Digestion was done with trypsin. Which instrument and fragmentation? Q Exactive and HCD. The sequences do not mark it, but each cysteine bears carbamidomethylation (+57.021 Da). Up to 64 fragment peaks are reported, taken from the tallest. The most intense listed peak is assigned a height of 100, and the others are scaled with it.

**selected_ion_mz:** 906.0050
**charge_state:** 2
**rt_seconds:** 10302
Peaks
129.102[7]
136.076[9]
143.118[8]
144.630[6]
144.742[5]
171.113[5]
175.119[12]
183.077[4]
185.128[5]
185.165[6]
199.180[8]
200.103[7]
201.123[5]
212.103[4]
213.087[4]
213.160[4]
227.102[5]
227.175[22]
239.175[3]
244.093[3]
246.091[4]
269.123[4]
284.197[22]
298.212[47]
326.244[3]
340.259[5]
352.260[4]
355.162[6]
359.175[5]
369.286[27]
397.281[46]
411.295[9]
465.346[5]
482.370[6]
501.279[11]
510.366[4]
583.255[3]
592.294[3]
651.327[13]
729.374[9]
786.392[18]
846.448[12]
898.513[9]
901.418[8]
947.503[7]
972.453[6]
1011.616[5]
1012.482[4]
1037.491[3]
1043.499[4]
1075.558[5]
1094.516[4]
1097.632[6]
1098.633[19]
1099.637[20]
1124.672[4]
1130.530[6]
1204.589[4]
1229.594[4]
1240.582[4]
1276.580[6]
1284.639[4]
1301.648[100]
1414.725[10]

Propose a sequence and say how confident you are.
{"LLAVIPEQTPVQEAFR": "99%"}

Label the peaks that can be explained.
y11 1301.648; b3 298.212; b4 397.281; a4 369.286; b2 227.175; internal LAV 284.197; y11++ 651.327; y7 846.448; y1 175.119; y12 1414.725; a2 199.180; internal AV-CO 143.118; y8 947.503; internal VI-CO 185.165; a5 482.370; internal PEQ 355.162; internal LA 185.128; y9 1075.558; internal PE 227.102; internal AV 171.113; b5 510.366; internal VI 213.160; y10 1204.589

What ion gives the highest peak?
For m/z 1301.648, the assignment is y11: the last 11 residues (PEQTPVQEAFR), charge 1+.

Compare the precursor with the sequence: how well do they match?
The m/z should be 906.0067 in theory, so the error is -1.9 ppm.

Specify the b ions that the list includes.
b2, b3, b4 and b5.

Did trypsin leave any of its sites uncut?
None were missed.